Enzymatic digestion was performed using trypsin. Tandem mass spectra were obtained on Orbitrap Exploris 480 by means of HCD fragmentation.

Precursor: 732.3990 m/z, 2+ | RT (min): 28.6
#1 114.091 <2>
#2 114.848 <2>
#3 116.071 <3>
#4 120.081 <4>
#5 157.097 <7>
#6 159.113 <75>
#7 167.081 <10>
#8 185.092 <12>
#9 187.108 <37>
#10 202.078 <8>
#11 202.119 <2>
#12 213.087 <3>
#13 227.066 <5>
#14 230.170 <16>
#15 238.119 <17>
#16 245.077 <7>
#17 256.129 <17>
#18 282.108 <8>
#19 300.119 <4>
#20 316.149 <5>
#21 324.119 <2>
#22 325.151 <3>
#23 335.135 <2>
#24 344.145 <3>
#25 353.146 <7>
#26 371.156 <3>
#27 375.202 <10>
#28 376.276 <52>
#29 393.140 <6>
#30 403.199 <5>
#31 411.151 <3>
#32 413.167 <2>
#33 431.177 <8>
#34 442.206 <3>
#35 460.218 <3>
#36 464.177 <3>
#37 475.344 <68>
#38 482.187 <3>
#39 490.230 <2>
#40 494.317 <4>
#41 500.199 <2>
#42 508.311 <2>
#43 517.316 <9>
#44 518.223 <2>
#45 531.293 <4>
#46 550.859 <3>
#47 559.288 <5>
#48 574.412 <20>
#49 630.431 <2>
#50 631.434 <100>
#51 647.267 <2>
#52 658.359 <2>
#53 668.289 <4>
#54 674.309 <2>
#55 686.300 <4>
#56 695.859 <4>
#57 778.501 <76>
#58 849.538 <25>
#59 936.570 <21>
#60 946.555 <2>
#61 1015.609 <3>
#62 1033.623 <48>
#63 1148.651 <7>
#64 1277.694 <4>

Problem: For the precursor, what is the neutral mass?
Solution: 1462.783 Da, obtained as 2 × (m/z − 1.00728).

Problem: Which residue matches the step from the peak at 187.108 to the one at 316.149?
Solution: The distance between the peaks is 129.041, which fits the residue mass of glutamate (E), 129.043.

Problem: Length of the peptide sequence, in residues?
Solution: Residues: 12.

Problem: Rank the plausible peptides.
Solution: SVEDPSAFGVVK[TMT6plex]
Posterior probability: 99%

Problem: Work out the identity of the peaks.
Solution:
120.081 immonium F
157.097 int(GV)
159.113 a2
167.081 int(PS-H2O)
185.092 int(PS)
187.108 b2
213.087 int(DP)
227.066 int(ED-H2O)
230.170 tag ion
238.119 int(PSA-H2O)
245.077 int(ED)
256.129 int(PSA)
282.108 int(DPS-H2O)
300.119 int(DPS)
316.149 b3
344.145 int(VED)
371.156 int(DPSA)
375.202 int(AFGV)
376.276 y1
403.199 int(PSAF)
413.167 b4-H2O
431.177 b4
460.218 int(PSAFG)
475.344 y2
508.311 y8-H2O++
517.316 y8++
559.288 int(PSAFGV)
574.412 y3
631.434 y4
668.289 b7-H2O
686.300 b7
778.501 y5
849.538 y6
936.570 y7
1015.609 y8-H2O
1033.623 y8
1148.651 y9
1277.694 y10